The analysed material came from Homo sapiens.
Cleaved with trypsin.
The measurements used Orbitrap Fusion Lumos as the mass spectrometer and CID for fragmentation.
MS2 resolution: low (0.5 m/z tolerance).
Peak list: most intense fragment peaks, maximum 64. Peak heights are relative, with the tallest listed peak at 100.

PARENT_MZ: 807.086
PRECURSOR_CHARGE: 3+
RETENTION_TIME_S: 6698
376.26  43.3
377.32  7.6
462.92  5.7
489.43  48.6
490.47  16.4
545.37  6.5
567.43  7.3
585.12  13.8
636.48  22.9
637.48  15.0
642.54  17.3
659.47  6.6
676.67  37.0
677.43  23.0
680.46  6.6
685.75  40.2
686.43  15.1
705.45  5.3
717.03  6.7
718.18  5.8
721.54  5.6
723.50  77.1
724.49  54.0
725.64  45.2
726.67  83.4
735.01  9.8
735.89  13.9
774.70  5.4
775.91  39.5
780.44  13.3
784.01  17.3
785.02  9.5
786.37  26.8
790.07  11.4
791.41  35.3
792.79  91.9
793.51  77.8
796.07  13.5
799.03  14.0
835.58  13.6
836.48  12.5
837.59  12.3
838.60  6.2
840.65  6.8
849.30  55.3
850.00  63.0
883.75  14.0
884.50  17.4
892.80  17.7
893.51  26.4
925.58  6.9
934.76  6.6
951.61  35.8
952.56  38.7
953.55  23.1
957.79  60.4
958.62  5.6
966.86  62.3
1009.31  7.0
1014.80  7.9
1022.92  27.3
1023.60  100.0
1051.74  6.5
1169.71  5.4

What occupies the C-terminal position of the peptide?
Lysine [K].

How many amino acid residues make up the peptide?
A total of 17 residues.

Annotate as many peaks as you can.
y1 (376.26), y2 (489.43), y3 (636.48), y4 (723.50), y6 (951.61), b3 (567.43), b4 (680.46), b6++ (462.92), b8++ (585.12), b10++ (685.75), b11++ (735.01), b12++ (792.79), b13++ (849.30), b14++ (892.80), b16++ (1022.92), y4-H2O (705.45), y1 isotope (377.32), y2 isotope (490.47)

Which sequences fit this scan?
[TMT6plex]-SHILEDDENSVDISM[Oxidation]LK[TMT6plex] (prob. 0.99)

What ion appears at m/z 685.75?
m/z 685.75, ion b10++, the first 10 residues (SHILEDDENS), charge 2+.

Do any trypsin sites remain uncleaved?
No, none.